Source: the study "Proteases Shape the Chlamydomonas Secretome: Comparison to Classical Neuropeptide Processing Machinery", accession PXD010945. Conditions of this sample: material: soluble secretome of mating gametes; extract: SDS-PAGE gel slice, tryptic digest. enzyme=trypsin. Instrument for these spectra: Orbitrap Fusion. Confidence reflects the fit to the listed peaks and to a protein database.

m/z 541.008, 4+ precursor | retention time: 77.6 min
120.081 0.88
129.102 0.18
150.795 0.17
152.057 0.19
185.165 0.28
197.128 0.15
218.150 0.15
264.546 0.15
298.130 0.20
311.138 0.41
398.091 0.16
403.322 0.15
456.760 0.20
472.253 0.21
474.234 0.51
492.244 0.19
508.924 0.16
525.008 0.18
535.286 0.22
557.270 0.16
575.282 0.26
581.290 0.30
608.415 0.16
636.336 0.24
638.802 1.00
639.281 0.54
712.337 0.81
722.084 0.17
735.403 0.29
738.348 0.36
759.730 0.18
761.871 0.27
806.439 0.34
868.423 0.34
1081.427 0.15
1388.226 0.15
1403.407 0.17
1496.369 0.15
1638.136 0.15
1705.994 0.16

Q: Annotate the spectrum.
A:
imm(F) 120.081
y1-H2O+ 129.102
y2+ 218.150
b5-H2O++ 311.138
y9++ 472.253
b4-H2O+ 474.234
b4+ 492.244
precursor-CH4SO++++ 525.008
y5+ 535.286
b5-CH4SO+ 575.282
y11++ 581.290
y6+ 636.336
y12++ 638.802
b5+ 639.281
y13++ 712.337
y7+ 735.403
b6+ 738.348
y14++ 761.871
y8+ 806.439

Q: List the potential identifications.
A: KDFTM[Oxidation]VFDAM[Oxidation]HAVTGPYAK
Conf.: 99%